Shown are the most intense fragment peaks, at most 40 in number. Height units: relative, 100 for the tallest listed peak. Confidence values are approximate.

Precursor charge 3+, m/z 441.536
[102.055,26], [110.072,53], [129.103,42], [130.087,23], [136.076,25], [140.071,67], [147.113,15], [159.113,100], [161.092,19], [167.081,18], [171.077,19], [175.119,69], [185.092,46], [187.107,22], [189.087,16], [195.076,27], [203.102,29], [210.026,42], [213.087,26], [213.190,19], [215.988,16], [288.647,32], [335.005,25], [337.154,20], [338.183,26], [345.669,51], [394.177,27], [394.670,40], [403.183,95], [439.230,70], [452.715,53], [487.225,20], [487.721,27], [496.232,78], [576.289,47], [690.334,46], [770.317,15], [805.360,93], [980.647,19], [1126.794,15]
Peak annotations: y1 = 175.119, y2 = 338.183, y3 = 439.230, y4 = 576.289, y4^2+ = 288.647, y5 = 690.334, y5^2+ = 345.669, y6 = 805.360, y6^2+ = 403.183, y7^2+ = 452.715, y8^2+ = 496.232, y5-NH3^2+ = 337.154, y6-H2O^2+ = 394.177, y6-NH3^2+ = 394.670, y8-H2O^2+ = 487.225, y8-NH3^2+ = 487.721, b2-H2O = 213.087, a1 = 102.055, a2 = 203.102, internal-SV-CO = 159.113, internal-TS-CO = 161.092, internal-TS-H2O = 171.077, internal-SV = 187.107, internal-TS = 189.087, Imm-H = 110.072, Imm-Y = 136.076
Possible sequences: {"ETTSVDNHTYR": 0.99}
Modified residues: none | Chemical formula: C54H83N17O22 | Calculated mass: 1321.5899 Da | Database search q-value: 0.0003 | Residues whose order the peaks leave open: E1-T3

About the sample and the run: Digestion: trypsin.